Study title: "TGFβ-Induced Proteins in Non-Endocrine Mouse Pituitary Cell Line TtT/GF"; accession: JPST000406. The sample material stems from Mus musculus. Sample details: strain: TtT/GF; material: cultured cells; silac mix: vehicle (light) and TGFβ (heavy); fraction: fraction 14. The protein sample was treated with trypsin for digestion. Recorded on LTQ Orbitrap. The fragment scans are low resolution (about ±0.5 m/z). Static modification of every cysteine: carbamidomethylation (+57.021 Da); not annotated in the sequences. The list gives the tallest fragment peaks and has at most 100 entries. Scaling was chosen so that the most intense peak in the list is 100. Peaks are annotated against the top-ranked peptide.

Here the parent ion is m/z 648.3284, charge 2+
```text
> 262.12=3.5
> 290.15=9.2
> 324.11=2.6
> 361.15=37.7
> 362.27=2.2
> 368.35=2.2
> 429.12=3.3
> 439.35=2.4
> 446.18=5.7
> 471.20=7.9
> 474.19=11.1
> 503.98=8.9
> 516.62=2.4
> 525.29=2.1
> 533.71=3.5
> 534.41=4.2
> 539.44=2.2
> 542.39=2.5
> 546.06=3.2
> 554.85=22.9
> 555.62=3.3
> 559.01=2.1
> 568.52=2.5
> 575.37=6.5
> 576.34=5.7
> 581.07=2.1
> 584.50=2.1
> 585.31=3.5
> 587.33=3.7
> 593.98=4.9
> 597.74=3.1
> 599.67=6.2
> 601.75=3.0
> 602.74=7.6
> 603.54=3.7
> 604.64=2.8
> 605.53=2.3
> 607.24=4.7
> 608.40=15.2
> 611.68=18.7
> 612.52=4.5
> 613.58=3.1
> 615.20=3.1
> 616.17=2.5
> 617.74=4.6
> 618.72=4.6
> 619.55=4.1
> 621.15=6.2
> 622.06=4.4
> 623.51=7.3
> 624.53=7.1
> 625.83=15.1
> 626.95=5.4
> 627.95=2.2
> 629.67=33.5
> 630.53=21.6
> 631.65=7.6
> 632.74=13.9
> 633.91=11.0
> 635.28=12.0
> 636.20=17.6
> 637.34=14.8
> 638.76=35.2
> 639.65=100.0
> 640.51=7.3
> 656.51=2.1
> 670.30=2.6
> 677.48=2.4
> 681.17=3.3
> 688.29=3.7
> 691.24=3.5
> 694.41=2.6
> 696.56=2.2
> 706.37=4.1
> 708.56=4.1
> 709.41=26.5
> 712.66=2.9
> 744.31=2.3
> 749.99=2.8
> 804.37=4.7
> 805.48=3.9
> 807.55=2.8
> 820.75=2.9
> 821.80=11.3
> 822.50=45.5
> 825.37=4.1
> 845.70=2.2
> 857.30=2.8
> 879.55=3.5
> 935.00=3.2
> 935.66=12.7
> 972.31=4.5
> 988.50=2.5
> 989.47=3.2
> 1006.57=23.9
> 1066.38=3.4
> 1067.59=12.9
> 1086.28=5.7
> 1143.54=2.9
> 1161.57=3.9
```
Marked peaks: {"608.40": "y5", "709.41": "y6", "822.50": "y7", "935.66": "y8", "1006.57": "y9", "503.98": "y9(2+)", "290.15": "b2", "361.15": "b3", "474.19": "b4", "587.33": "b5", "688.29": "b6", "825.37": "b7", "1143.54": "b10", "262.12": "a2", "639.65": "prec-H2O(2+)", "362.27": "b3 M+1"}
Best candidate: CEAIITHFNGK(+6.02)
P(correct): 99%
Mods: a heavy SILAC label on K11 | Formula: C50[13C]6H88N16O17S | Calculated mass: 1294.6435 Da | Precursor error: -1.0 ppm | Intensity explained: 38% | Backbone bonds with an ion: 7 of 10 | Observed mass: 1294.642 Da | Order not fixed by the main ion series: C1-E2, F8-G10